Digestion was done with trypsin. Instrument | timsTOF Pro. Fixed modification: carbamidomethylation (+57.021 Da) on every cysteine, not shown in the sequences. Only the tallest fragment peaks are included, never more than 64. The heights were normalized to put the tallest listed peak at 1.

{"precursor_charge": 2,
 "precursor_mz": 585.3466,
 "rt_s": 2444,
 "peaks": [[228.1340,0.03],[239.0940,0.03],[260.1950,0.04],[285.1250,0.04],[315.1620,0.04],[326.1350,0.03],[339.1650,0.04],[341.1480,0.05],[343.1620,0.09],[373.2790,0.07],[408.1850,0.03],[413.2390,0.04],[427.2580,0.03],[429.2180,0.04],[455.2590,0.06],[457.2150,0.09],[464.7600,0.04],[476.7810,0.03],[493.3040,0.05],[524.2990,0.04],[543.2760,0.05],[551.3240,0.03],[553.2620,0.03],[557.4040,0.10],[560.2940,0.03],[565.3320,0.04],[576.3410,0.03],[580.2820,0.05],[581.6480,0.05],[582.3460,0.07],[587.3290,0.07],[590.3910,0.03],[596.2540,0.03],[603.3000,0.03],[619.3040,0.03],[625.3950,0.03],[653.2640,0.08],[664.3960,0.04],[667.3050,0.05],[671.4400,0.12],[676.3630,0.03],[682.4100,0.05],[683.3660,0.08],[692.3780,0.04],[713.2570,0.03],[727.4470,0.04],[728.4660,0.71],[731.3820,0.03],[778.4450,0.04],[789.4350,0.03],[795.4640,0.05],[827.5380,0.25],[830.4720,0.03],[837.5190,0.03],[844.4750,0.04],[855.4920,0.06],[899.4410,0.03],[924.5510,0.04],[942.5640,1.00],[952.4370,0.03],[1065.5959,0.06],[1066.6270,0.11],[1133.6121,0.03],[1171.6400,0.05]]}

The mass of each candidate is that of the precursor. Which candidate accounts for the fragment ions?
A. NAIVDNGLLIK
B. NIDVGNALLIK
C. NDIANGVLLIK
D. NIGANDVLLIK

(B)

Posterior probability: 99%
Peak annotations:
* 260.1950 = y2
* 373.2790 = y3
* 557.4040 = y5
* 671.4400 = y6
* 728.4660 = y7
* 827.5380 = y8
* 942.5640 = y9
* 228.1340 = b2
* 343.1620 = b3
* 924.5510 = y9-H2O
* 326.1350 = b3-NH3
* 667.3050 = b7-NH3
* 315.1620 = a3
* 576.3410 = precursor-H2O 2+